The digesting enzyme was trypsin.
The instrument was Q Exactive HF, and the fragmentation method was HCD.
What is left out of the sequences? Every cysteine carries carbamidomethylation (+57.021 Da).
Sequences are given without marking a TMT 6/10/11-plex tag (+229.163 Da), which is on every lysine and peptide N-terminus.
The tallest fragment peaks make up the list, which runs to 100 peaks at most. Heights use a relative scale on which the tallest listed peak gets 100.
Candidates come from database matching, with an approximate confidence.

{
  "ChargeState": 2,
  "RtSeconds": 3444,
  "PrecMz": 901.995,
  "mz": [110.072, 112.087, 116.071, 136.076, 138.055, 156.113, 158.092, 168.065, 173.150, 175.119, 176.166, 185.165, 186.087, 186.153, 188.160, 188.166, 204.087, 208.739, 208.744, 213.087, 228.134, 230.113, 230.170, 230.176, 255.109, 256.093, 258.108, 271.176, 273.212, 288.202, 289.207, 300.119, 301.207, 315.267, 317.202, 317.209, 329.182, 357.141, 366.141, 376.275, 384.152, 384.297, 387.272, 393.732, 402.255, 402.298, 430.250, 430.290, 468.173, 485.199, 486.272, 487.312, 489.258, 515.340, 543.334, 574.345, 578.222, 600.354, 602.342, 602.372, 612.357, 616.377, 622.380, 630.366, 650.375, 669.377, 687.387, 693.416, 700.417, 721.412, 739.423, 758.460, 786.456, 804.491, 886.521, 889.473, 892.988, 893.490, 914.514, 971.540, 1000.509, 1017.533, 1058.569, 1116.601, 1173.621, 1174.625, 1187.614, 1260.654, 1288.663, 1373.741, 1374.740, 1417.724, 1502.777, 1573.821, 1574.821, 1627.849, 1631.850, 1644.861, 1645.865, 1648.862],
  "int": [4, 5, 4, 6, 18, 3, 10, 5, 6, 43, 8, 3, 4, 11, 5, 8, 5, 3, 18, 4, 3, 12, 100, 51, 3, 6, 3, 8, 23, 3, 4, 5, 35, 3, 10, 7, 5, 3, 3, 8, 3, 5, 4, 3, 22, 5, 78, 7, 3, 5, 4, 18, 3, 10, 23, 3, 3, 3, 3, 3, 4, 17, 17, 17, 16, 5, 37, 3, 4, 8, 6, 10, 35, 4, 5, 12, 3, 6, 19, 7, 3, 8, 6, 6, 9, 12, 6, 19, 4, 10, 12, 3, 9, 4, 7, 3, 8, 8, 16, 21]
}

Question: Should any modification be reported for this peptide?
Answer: Negative.

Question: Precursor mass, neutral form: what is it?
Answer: Applying (m/z − 1.00728) × 2 yields 1801.975 Da.

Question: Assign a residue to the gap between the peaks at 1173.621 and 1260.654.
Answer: With a residue mass of 87.032, serine (S) matches the gap of 87.033.

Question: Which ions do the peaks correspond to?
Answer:
175.119  y1
288.202  y2
387.272  y3
616.377  y5
889.473  y8
1017.533  y9
1116.601  y10
1173.621  y11
1260.654  y12
1373.741  y13
1502.777  y14
301.207  b1
430.250  b2
543.334  b3
630.366  b4
687.387  b5
786.456  b6
914.514  b7
971.540  b8
1058.569  b9
1187.614  b10
1288.663  b11
158.092  y1-NH3
271.176  y2-NH3
1000.509  y9-NH3
612.357  b4-H2O
669.377  b5-H2O
273.212  a1
402.255  a2
515.340  a3
602.372  a4
758.460  a6
886.521  a7
892.988  p-H2O++
186.087  internal-QG
228.134  internal-VQ
230.113  internal-TQ
329.182  internal-TQV
112.087  immonium R-NH3
230.170  cleaved tag
893.490  p-H2O++ iso1
1174.625  y11 iso1
1374.740  y13 iso1

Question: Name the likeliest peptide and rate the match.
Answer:
#1 AEISGVQGSETQVLR (prob. 99%)